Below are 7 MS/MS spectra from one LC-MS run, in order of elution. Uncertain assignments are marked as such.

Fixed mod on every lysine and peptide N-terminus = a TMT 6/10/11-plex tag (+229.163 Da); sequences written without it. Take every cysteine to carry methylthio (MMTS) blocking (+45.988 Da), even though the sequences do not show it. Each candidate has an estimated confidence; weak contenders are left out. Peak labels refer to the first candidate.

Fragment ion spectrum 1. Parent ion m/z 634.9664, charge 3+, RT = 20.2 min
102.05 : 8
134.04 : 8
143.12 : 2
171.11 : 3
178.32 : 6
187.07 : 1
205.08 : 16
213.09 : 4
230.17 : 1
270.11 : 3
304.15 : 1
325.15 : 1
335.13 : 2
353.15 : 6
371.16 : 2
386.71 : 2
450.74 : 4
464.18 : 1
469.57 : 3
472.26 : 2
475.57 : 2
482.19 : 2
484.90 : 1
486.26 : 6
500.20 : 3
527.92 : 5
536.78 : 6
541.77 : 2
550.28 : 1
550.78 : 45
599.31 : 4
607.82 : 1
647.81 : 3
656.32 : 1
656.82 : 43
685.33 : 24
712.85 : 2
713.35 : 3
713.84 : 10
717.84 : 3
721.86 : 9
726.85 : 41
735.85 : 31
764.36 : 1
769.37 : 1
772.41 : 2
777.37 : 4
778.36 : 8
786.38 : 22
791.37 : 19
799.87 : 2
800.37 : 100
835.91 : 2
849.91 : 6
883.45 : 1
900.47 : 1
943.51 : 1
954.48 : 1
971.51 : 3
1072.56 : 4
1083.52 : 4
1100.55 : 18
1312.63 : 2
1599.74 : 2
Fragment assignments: nothing assigned
Proposed peptides: no peptide assigned

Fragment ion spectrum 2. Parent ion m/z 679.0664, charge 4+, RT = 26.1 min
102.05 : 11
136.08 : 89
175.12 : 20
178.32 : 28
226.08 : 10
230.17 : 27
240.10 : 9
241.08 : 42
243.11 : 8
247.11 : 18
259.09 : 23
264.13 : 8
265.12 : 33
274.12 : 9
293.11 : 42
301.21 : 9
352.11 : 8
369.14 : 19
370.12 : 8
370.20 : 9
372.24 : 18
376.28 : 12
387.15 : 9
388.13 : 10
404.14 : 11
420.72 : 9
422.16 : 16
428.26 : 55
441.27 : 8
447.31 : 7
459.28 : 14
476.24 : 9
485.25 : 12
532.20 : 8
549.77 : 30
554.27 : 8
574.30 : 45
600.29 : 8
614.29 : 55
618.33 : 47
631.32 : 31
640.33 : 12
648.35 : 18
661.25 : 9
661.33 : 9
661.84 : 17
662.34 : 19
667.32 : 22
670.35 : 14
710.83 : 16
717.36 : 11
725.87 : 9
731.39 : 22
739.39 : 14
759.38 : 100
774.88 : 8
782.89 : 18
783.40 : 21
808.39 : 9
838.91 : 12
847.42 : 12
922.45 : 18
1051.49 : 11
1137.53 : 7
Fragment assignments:
m/z 759.38: b(6)
m/z 136.08: imm(Y)
m/z 428.26: y(4)
m/z 618.33: y(12)-H3PO4 2+
m/z 574.30: b(4)
m/z 293.11: int YE
m/z 265.12: int YE-CO
m/z 631.32: b(5)
m/z 230.17: whole tag
m/z 667.32: y(12) 2+
m/z 731.39: a(6)
m/z 783.40: y(15)-H3PO4 2+ iso1
m/z 175.12: y(1)
m/z 662.34: y(13)-H3PO4 2+ iso1
m/z 922.45: b(7)
m/z 372.24: b(2)
m/z 782.89: y(15)-H3PO4 2+
m/z 661.84: y(13)-H3PO4 2+
m/z 710.83: y(13) 2+
m/z 459.28: b(3)
m/z 847.42: y(16)-H3PO4 2+
m/z 1051.49: b(8)
m/z 102.05: imm(E)
m/z 725.87: y(14)-H3PO4 2+
m/z 301.21: b(1)
m/z 243.11: int NQ
m/z 441.27: b(3)-H2O
m/z 554.27: y(10) 2+
Proposed peptides:
#1 AASDGQYENQSPEATSPRS[+79.9663]PGVR [80%]
#2 AASDGQYENQSPEATS[+79.9663]PRSPGVR [15%]
#3 AASDGQYENQSPEAT[+79.9663]SPRSPGVR [5%]
These differ only in where the modification sits.

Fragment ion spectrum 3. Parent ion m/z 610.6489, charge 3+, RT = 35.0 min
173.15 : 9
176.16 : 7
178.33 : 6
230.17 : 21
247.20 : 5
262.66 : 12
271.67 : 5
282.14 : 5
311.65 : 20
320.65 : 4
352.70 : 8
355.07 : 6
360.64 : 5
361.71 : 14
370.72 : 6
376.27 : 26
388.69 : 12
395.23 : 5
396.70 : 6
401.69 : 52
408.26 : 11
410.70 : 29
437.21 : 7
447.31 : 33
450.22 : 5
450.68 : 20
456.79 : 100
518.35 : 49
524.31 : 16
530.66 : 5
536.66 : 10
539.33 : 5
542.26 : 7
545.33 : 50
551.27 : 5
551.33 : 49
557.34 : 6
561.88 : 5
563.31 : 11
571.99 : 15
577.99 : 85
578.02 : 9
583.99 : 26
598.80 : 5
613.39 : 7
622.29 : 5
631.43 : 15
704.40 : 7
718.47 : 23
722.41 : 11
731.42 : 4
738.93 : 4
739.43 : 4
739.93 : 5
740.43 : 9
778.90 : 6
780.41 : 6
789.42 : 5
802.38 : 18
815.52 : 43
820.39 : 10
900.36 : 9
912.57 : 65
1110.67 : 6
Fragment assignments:
m/z 456.79: y(7) 2+
m/z 577.99: p-H3PO4 3+
m/z 912.57: y(7)
m/z 518.35: y(3)
m/z 815.52: y(6)
m/z 447.31: y(2)
m/z 410.70: b(5)-H3PO4 2+
m/z 376.27: y(1)
m/z 718.47: y(5)
m/z 230.17: whole tag
m/z 450.68: b(5)-H2O 2+
m/z 311.65: b(3)-H3PO4 2+
m/z 631.43: y(4)
m/z 408.26: y(6) 2+
m/z 820.39: b(5)-H3PO4
m/z 900.36: b(5)-H2O
m/z 1110.67: y(9)
m/z 282.14: int PPS
m/z 551.27: b(8)-H3PO4 2+
m/z 395.23: int PPSI
m/z 622.29: b(3)-H3PO4
m/z 360.64: b(3) 2+
Proposed peptides:
#1 S[+79.9663]RS[+79.9663]PTPPSIAAK [95%]

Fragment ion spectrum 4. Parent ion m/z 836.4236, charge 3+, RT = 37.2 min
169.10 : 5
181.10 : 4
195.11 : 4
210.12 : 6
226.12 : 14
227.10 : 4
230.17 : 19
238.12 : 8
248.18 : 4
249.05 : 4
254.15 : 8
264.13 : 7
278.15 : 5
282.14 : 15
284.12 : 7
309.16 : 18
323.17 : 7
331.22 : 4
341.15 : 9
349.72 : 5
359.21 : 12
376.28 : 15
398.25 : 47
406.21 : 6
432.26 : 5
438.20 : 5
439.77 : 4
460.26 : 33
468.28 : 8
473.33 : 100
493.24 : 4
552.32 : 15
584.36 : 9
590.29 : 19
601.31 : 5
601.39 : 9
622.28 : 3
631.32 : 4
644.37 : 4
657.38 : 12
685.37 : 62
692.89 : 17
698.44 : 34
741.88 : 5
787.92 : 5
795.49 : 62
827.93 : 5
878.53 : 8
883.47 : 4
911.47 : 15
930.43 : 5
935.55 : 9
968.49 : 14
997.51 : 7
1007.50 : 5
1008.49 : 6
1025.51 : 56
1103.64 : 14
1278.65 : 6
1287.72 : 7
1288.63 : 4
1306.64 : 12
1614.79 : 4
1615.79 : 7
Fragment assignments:
m/z 473.33: y(2)
m/z 685.37: b(4)
m/z 795.49: y(5)
m/z 1025.51: b(8)
m/z 398.25: y(5) 2+
m/z 698.44: y(4)
m/z 460.26: b(2)
m/z 230.17: whole tag
m/z 309.16: int GGPP
m/z 692.89: y(12)-H3PO4 2+
m/z 376.28: y(1)
m/z 552.32: y(9)-H3PO4 2+
m/z 911.47: b(6)
m/z 282.14: int PPS
m/z 968.49: b(7)
m/z 1103.64: y(9)-H3PO4
m/z 226.12: int PQ
m/z 657.38: a(4)
m/z 1306.64: b(11)
m/z 359.21: b(1)
m/z 935.55: y(7)-H3PO4
m/z 584.36: y(3)-NH3
m/z 601.39: y(3)
m/z 341.15: int PEGG
m/z 468.28: y(7)-H3PO4 2+
m/z 878.53: y(6)-H3PO4
m/z 1287.72: y(11)-H3PO4
m/z 323.17: int PQP
m/z 997.51: a(8)
m/z 1615.79: b(15)-H3PO4 iso1
m/z 284.12: int PEG
m/z 264.13: int PPS-H2O
m/z 1008.49: b(8)-NH3
m/z 1278.65: a(11)
m/z 349.72: y(4) 2+
m/z 1007.50: b(8)-H2O
m/z 601.31: y(9) 2+
m/z 432.26: a(2)
m/z 169.10: int PA
m/z 741.88: y(12) 2+
m/z 438.20: int PEGGP
m/z 227.10: int PE
m/z 1614.79: b(15)-H3PO4
m/z 195.11: int PP
m/z 331.22: a(1)
m/z 644.37: y(11)-H3PO4 2+
m/z 883.47: a(6)
m/z 439.77: y(6)-H3PO4 2+
Proposed peptides:
#1 ETPQPEGGPPSPAGT[+79.9663]PPQPK [99%]

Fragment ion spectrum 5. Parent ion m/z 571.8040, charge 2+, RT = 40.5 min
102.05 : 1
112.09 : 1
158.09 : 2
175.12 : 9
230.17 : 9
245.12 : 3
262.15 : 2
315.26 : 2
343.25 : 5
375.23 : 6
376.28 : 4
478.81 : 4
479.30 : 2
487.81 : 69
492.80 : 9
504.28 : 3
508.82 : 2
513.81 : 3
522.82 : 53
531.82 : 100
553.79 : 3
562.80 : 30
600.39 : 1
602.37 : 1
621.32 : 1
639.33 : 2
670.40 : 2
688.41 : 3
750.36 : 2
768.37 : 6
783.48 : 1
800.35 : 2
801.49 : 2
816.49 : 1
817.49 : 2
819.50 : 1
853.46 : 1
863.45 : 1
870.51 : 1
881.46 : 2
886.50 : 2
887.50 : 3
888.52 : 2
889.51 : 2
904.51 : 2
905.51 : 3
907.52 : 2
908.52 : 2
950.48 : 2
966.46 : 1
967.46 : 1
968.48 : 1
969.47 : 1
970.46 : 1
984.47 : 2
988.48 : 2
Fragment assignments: nothing assigned
Proposed peptides: unknown

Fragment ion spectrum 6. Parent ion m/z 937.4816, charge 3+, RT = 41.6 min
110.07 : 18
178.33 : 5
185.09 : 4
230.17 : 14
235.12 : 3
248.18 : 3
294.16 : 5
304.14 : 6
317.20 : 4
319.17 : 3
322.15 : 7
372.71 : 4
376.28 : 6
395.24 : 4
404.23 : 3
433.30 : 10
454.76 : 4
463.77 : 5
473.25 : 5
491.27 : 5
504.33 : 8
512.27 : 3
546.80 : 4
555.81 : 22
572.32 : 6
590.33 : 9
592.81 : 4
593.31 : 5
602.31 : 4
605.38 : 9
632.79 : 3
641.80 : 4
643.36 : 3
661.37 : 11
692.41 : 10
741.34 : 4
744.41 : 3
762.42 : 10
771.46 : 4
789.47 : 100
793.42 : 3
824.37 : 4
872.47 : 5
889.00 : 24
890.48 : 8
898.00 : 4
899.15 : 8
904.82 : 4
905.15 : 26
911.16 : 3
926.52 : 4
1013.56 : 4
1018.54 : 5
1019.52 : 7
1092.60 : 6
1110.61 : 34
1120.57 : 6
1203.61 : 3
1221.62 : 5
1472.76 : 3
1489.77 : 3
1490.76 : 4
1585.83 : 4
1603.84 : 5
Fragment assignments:
m/z 789.47: y(6)
m/z 1110.61: y(9)
m/z 555.81: y(9) 2+
m/z 110.07: imm(H)
m/z 230.17: whole tag
m/z 661.37: b(5)
m/z 762.42: b(6)
m/z 433.30: y(2)
m/z 692.41: y(5)
m/z 605.38: y(4)
m/z 590.33: b(4)
m/z 504.33: y(3)
m/z 890.48: b(7)
m/z 322.15: int PSH
m/z 304.14: int PSH-H2O
m/z 1092.60: y(9)-H2O
m/z 376.28: y(1)
m/z 572.32: b(4)-H2O
m/z 463.77: y(7) 2+
m/z 872.47: b(7)-H2O
m/z 491.27: b(3)
m/z 1018.54: b(8)
m/z 473.25: b(3)-H2O
m/z 926.52: y(7)
m/z 771.46: y(6)-H2O
m/z 454.76: y(7)-H2O 2+
m/z 1490.76: b(13)-H3PO4 iso1
m/z 185.09: int PS
m/z 317.20: b(1)
m/z 395.24: y(6) 2+
m/z 904.82: p-H3PO4 3+
m/z 546.80: y(9)-H2O 2+
m/z 1013.56: y(8)
m/z 744.41: b(6)-H2O
m/z 643.36: b(5)-H2O
m/z 1203.61: b(10)-NH3
m/z 404.23: b(2)
m/z 235.12: int HP
m/z 1489.77: b(13)-H3PO4
Proposed peptides:
#1 SSSVATQQTTLS[+79.9663]SIPSHPSTAGK [40%]
#2 SSSVATQQTTLSS[+79.9663]IPSHPSTAGK [25%]
#3 SSSVATQQTT[+79.9663]LSSIPSHPSTAGK [15%]
#4 SSSVATQQT[+79.9663]TLSSIPSHPSTAGK [15%]
These differ only in where the modification sits.

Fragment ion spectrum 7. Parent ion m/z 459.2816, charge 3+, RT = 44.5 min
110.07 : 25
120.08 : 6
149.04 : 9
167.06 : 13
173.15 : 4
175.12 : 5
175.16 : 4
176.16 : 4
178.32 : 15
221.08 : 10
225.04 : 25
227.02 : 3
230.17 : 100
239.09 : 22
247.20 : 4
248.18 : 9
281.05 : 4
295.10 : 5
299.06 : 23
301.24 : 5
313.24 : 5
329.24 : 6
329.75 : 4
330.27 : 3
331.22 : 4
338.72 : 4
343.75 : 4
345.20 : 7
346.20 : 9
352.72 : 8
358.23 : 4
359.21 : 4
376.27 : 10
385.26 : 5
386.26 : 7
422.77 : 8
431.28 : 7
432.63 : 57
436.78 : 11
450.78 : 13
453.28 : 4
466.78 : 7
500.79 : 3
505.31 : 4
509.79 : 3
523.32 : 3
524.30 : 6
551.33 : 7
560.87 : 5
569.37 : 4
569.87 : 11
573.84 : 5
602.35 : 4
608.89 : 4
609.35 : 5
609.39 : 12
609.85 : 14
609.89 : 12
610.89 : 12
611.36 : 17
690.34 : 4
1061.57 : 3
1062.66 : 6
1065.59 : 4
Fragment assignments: nothing assigned
Proposed peptides: not identified

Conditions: The sample was obtained from Mus musculus. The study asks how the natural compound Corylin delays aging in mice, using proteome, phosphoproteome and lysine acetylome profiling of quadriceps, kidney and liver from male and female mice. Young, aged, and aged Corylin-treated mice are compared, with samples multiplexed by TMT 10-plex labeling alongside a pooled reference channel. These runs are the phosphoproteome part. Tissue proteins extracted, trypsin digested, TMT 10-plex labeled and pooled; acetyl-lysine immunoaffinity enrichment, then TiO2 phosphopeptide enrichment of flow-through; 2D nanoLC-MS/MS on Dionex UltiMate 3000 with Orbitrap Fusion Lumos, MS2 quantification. Sample conditions: strain: C57BL/6J; material: quadriceps muscle; extract: TiO2 phosphopeptide enrichment (acetyl-lysine flow-through); sex: female; mixed groups: young, aged, aged + Corylin, pooled reference. The digest was prepared with trypsin. Data were collected on Orbitrap Fusion Lumos.